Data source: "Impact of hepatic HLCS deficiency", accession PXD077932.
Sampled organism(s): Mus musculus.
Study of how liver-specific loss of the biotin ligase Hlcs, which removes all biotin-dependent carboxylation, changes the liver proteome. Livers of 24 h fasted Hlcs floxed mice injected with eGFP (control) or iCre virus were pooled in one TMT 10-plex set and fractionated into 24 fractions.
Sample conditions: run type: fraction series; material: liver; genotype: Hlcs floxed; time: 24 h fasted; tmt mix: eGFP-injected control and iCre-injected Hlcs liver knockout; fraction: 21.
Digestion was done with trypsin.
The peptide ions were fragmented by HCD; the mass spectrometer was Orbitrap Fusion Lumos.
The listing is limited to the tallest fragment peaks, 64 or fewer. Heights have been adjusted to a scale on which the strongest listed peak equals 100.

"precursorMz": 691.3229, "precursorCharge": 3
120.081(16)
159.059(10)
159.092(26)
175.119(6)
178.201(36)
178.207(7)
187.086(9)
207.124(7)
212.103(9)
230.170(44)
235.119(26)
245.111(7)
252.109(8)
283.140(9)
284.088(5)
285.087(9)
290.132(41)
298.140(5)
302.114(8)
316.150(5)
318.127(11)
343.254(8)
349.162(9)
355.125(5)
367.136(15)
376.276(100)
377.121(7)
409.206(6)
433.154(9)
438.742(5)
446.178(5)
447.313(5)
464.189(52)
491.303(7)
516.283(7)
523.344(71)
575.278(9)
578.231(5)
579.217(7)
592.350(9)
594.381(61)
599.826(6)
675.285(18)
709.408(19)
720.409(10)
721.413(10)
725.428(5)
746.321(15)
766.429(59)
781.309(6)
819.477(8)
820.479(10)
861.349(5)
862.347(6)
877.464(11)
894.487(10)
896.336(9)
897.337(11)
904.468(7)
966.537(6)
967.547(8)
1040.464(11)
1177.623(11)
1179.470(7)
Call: MWDPHNDPNAQGDAFK(tmt) (confidence 99%)
Modifications: a TMT 6/10/11-plex tag on K16
Calculated mass: 2070.9421 Da
Error: +2.3 ppm
Protein: U1 small nuclear ribonucleoprotein 70 kDa (Snrnp70, Q62376)
Location: 88-103
Protein's organism: Mus musculus
Observed mass: 2070.947 Da
Order not fixed by the main ion series: M1-W2, P4-N6, P8-A10
What each peak is: F immonium = 120.081, W immonium = 159.092, PH-CO internal = 207.124, PN internal = 212.103, intact tag = 230.170, PH internal = 235.119, HN internal = 252.109, PNA internal = 283.140, a_2 = 290.132, WD internal = 302.114, b_2 = 318.127, PHN internal = 349.162, HND internal = 367.136, y_1 = 376.276, b_3 = 433.154, y_6-H2O²⁺ = 438.742, DPHN internal = 464.189, y_2 = 523.344, y_3 = 594.381, PHNDPN internal = 675.285, y_4 = 709.408, y_5 = 766.429, b_6 = 781.309, y_6-NH3 = 877.464, y_6 = 894.487, b_7 = 896.336